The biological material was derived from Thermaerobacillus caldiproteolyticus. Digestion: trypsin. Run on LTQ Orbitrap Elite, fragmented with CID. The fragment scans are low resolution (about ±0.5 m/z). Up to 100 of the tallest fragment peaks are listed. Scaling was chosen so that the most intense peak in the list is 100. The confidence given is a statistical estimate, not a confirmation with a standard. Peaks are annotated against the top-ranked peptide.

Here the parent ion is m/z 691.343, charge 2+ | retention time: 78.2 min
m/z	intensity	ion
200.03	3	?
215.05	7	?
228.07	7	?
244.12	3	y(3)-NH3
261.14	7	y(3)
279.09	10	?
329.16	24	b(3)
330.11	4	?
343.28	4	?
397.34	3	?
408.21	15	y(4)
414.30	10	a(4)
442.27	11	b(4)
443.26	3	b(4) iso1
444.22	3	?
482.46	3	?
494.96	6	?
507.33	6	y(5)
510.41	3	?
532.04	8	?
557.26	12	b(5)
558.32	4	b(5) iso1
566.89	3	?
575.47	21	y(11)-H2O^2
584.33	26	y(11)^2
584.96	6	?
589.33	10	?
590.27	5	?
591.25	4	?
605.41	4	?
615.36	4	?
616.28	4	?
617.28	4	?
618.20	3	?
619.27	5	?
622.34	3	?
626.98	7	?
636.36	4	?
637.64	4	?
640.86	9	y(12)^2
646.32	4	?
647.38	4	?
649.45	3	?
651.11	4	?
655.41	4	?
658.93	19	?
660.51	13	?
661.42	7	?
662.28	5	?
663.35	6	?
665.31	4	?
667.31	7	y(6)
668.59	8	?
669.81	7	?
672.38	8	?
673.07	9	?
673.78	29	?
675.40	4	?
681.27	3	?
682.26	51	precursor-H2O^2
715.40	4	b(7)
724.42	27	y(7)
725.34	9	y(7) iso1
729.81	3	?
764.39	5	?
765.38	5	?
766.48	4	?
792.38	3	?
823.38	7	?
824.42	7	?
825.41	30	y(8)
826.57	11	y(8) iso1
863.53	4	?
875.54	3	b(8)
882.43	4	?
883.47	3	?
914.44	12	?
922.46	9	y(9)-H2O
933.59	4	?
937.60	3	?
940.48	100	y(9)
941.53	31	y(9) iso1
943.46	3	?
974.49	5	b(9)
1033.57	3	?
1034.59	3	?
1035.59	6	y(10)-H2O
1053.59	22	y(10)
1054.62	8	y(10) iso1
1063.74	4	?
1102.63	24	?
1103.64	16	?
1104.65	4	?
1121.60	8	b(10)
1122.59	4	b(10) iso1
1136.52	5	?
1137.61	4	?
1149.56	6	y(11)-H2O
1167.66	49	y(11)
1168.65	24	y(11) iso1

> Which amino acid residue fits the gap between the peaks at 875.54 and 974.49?
gap=98.95; residue=valine (V); residue mass=99.07

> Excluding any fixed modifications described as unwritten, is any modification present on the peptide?
Yes. Modification entry: carbamidomethylation on C8.

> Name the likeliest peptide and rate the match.
TINIDTGC[Carbamidomethyl]VFGGK
Reliability: near certain, 99%

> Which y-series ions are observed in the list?
y3, y4, y5, y6, y7, y8, y9, y10, y11 and y12.

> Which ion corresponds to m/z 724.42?
m/z 724.42 is due to y(7), that is, the last 7 residues (GCVFGGK), charge 1+.

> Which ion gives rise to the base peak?
What appears at m/z 940.48 is y(9), namely the last 9 residues (DTGCVFGGK), charge 1+.

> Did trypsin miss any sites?
The peptide contains none.